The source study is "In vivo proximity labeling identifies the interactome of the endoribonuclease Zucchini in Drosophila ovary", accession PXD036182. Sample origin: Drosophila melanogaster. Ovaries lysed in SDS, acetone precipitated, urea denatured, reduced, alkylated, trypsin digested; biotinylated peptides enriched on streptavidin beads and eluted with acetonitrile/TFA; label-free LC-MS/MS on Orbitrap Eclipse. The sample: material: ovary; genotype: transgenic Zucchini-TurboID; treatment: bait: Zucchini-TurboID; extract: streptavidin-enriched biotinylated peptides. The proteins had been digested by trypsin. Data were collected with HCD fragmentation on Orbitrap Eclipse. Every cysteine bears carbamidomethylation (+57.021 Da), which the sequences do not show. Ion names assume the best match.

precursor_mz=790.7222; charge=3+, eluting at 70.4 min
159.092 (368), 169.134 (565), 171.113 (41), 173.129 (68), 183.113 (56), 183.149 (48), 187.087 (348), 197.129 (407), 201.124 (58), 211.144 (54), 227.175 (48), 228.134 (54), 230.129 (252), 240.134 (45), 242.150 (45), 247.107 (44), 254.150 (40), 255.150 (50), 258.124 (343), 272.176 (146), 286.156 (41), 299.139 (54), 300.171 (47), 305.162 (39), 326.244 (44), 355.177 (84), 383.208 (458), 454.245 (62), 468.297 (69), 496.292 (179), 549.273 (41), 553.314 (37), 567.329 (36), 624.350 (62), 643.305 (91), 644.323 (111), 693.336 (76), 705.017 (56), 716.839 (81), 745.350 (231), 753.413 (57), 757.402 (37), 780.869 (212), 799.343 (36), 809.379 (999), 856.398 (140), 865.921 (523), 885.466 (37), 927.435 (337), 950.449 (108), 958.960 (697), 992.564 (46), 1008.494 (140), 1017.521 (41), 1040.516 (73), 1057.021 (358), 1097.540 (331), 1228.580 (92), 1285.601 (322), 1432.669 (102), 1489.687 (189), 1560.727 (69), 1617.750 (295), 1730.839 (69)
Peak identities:
693.336  y5
856.398  y6
927.435  y7
1040.516  y8
1097.540  y9
549.273  y9++
1228.580  y10
1285.601  y11
643.305  y11++
1432.669  y12
716.839  y12++
1489.687  y13
745.350  y13++
1560.727  y14
780.869  y14++
1617.750  y15
809.379  y15++
1730.839  y16
865.921  y16++
958.960  y17++
1008.494  y18++
1057.021  y19++
705.017  y19+++
258.124  b2
355.177  b3
454.245  b4
753.413  b6
950.449  y17-NH3++
230.129  a2
169.134  PV-CO internal
171.113  LG internal
197.129  PV internal
242.150  LGA internal
272.176  WL-CO internal
286.156  VW internal
300.171  WL internal
383.208  WPV internal
496.292  PVWL internal
553.314  PVWLG internal
624.350  PVWLGA internal
159.092  immonium W
Sequence: AWPVWLGAGFGMGIAYRTCEK
Estimated probability: 99%
Could also be: -
Modified residues: only the fixed ones
Error: -0.1 ppm
Matched intensity: 86%
Backbone bonds with an ion: 15 of 20
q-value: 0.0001
Protein: MICOS complex subunit MIC10 (Mic10b, Q8SY69)
Position in protein: 46-66
Species: Drosophila melanogaster
Precursor neutral mass: 2369.145 Da
Residues whose order the peaks leave open: A1-W2, R17-K21